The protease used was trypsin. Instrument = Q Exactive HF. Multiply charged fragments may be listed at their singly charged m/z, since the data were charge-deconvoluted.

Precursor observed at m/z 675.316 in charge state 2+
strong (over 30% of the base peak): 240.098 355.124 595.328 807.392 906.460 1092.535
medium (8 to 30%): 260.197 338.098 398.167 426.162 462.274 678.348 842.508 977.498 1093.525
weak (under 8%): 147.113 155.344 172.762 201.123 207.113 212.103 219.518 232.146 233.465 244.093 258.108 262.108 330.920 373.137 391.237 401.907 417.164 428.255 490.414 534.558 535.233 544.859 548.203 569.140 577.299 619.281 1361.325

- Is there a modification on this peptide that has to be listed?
  None to report.

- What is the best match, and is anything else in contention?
  EQDAVETDAMIK
Assignment confidence: high

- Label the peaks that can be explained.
  m/z 355.124: b3-18
m/z 807.392: y7
m/z 906.460: y8
m/z 240.098: b2-18
m/z 426.162: b4-18
m/z 678.348: y6
m/z 462.274: y4
m/z 977.498: y9
m/z 260.197: y2
m/z 391.237: y3
m/z 373.137: b3
m/z 244.093: QD internal
m/z 147.113: y1
m/z 417.164: ETDA internal
m/z 577.299: y5
m/z 258.108: b2

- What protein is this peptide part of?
  Replication factor C subunit 1 (Rfc1, P35601), residues 1093 to 1104.

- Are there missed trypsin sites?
  No, none.

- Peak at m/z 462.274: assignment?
  Ion: y4. m/z: 462.274. Corresponds to the last 4 residues (AMIK), charge 1+.